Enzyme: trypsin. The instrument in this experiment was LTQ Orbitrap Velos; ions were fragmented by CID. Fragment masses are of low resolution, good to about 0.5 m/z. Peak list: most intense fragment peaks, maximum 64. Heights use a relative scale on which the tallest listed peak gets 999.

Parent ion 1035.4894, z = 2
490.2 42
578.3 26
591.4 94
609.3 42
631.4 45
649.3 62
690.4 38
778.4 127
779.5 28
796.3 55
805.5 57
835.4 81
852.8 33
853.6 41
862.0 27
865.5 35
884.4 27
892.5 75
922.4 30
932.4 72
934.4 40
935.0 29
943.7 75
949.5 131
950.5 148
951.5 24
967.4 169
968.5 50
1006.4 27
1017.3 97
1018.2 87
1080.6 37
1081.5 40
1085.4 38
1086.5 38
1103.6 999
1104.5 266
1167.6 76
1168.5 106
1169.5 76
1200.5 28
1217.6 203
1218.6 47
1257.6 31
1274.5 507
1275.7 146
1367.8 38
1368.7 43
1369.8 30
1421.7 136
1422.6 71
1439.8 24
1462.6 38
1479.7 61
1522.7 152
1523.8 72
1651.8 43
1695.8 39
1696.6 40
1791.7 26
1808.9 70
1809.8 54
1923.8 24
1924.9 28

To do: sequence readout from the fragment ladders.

Precursor neutral mass is 2068.964 Da (m/z 1035.4894, charge state 2+).

Here is the y series, read from the C-terminus and starting from water plus a proton (19.018):
y 490.2: +471.2 = a stretch that the mass alone does not identify
y 591.4: +101.2 = T
y 690.4: +99.0 = V
y 805.5: +115.1 = D
y 892.5: +87.0 = S
y 1006.4: +113.9 = N
y 1103.6: +97.2 = P
y 1217.6: +114.0 = N
y 1274.5: +56.9 = G
y 1421.7: +147.2 = F
y 1522.7: +101.0 = T
y 1651.8: +129.1 = E
From: last y ion; to: whole peptide (MH+); difference: 418.2 = a stretch that the mass alone does not identify

b series, N-terminal end first, starting from the mass of a proton (1.007):
b 649.3: +648.3 = a stretch that the mass alone does not identify
b 796.3: +147.0 = F
b 853.6: +57.3 = G
b 967.4: +113.8 = N
b 1479.7: +512.3 = a stretch that the mass alone does not identify
b 1695.8: +216.1 = a gap that may be C + L/I, or D + T, or E + S (this step gives no order)
b 1808.9: +113.1 = L/I
b 1923.8: +114.9 = D
MH+ less water exceeds the last b ion by 128.2, corresponding to K/Q

Given the precursor mass, the b ion at 1695.8 and the y ion at 490.2 break bonds that are 115.0 apart: D

Partial sequence: <418.2>ETFGNPNSDVTDLD(K/Q). I and L are not distinguished.

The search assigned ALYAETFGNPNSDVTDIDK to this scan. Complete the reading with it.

418.2 = ALYA (calculated 418.222)
Total: 2068.959 Da calculated, 2068.964 Da from the precursor.

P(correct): 99%
Ion assignments: 490.2 -> y4; 591.4 -> y5; 690.4 -> y6; 805.5 -> y7; 892.5 -> y8; 1006.4 -> y9; 1103.6 -> y10; 1217.6 -> y11; 609.3 -> y11 2+; 1274.5 -> y12; 1421.7 -> y13; 1522.7 -> y14; 1651.8 -> y15; 862.0 -> y16 2+; 943.7 -> y17 2+; 649.3 -> b6; 796.3 -> b7; 853.6 -> b8; 967.4 -> b9; 1479.7 -> b14; 1695.8 -> b16; 1808.9 -> b17; 1923.8 -> b18; 1085.4 -> y10-H2O; 1086.5 -> y10-NH3; 1200.5 -> y11-NH3; 1257.6 -> y12-NH3; 631.4 -> b6-H2O; 778.4 -> b7-H2O; 835.4 -> b8-H2O; 949.5 -> b9-H2O; 950.5 -> b9-NH3; 1462.6 -> b14-NH3; 1791.7 -> b17-NH3; 779.5 -> b7-H2O 13C; 951.5 -> b9-NH3 13C; 968.5 -> b9 13C; 1104.5 -> y10 13C; 1218.6 -> y11 13C; 1275.7 -> y12 13C; 1422.6 -> y13 13C; 1523.8 -> y14 13C; 1696.6 -> b16 13C; 1809.8 -> b17 13C; 1924.9 -> b18 13C